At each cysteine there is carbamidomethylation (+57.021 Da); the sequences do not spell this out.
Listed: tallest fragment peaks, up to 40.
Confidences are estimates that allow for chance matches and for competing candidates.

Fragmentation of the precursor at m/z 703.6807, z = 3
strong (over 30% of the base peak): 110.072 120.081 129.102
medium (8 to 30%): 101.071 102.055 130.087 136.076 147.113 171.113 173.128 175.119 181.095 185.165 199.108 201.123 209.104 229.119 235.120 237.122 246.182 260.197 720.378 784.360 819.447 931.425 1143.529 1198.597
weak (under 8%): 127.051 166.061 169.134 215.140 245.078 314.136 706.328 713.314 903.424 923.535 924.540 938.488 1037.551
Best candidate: IVDRIDSDGDGFVTTEELK
Reliability: fairly high, 90%
Modifications: none
Elemental formula: C90H145N23O35
Calculated mass: 2108.0273 Da
Intensity explained: 42%
Bonds covered: 5 of 18
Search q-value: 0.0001
Protein: EF-hand domain-containing protein (RCN1, A0ABI7XJI8)
Measured neutral mass: 2108.020 Da
Order taken from the database: I1-G11, T14-E17
Peak assignments:
120.081,imm(F)
129.102,y1-H2O+
147.113,y1+
130.087,y1-NH3+
720.378,y6+
185.165,a2+
102.055,imm(E)
1143.529,b11+
819.447,y7+
260.197,y2+

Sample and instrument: The analysed material came from Felis catus. Tissue homogenized in 8 M urea, reduced (TCEP), alkylated (iodoacetamide), trypsin digested, C18 cleaned; nanoLC DDA on Q Exactive HF, mostly 4 h gradients, three replicate runs per tissue. Conditions of this sample: material: brain tissue; health: healthy. Protease: trypsin. The peptide ions were fragmented by HCD; the mass spectrometer was Q Exactive HF.